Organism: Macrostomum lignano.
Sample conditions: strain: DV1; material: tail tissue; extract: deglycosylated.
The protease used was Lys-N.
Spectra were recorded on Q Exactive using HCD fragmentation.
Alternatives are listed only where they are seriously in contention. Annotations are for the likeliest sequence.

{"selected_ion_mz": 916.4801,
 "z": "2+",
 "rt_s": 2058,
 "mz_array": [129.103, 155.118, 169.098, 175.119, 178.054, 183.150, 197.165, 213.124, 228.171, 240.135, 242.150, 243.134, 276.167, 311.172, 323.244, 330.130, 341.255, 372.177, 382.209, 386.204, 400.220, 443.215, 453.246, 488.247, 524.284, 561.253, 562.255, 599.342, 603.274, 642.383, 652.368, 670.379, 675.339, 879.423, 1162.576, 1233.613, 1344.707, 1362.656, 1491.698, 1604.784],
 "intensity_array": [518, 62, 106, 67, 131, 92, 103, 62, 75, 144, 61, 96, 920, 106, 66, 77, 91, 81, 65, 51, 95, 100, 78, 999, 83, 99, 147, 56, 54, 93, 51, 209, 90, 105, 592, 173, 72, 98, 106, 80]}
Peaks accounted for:
175.119 → y1
276.167 → y2
488.247 → y4
603.274 → y5
879.423 → y7
1162.576 → y10
1233.613 → y11
1362.656 → y12
1491.698 → y13
1604.784 → y14
228.171 → b2
341.255 → b3
599.342 → b5
670.379 → b6
1344.707 → b12
323.244 → b3-H2O
652.368 → b6-H2O
642.383 → a6
169.098 → internal AP
243.134 → internal IE
330.130 → internal EEA
372.177 → internal IEE
443.215 → internal IEEA
675.339 → internal PSVYID
Sequence: KVIEEAPSVYIDPDTR
Assignment confidence: almost certain
Could also be: none
Calculated mass: 1830.9363 Da | Share of listed intensity explained: 70% | Bond coverage: 10 of 15 | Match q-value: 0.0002 | Observed mass: 1830.946 Da | Order not shown by the fragments: K1-V2, P7-V9, Y10-I11, P13-D14